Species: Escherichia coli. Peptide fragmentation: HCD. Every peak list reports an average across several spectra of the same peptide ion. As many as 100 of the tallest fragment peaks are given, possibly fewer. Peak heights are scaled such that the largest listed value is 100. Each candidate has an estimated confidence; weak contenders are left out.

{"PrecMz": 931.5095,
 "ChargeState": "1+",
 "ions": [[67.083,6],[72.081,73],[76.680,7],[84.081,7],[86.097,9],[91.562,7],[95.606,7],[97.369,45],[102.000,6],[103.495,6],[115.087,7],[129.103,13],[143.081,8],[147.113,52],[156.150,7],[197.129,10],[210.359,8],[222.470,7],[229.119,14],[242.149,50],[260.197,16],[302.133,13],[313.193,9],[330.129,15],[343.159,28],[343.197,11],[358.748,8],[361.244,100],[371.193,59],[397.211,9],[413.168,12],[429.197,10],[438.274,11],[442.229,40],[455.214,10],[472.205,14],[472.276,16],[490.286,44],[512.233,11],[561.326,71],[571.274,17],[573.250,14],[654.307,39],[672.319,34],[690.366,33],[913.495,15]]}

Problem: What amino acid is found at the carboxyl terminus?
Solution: K, that is, lysine.

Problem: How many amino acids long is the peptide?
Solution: Length: 9 residues.

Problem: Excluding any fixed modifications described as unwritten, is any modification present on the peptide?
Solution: No, there is none to report.

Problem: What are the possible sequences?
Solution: AAVEAETLK
Probability correct: 99%

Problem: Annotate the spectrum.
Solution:
361.244  y3
72.081  imm. V
561.326  y5
371.193  b4
147.113  y1
242.149  b3
490.286  y4
442.229  b5
654.307  b7-H2O
672.319  b7
690.366  y6
571.274  b6
472.276  y4-H2O
260.197  y2
330.129  EAE internal
913.495  p-H2O
229.119  VE internal
302.133  AET internal
129.103  y1-H2O
343.197  a4
429.197  VEAE internal
86.097  imm. L/I
143.081  b2
84.081  imm. K-NH3
115.087  a2

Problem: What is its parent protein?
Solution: Oxidoreductase YdhF (ydhF, P76187), residues 271 to 279.

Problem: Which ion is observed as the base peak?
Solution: m/z: 361.244 | Ion: y3 | Description: the last 3 residues (TLK), charge 1+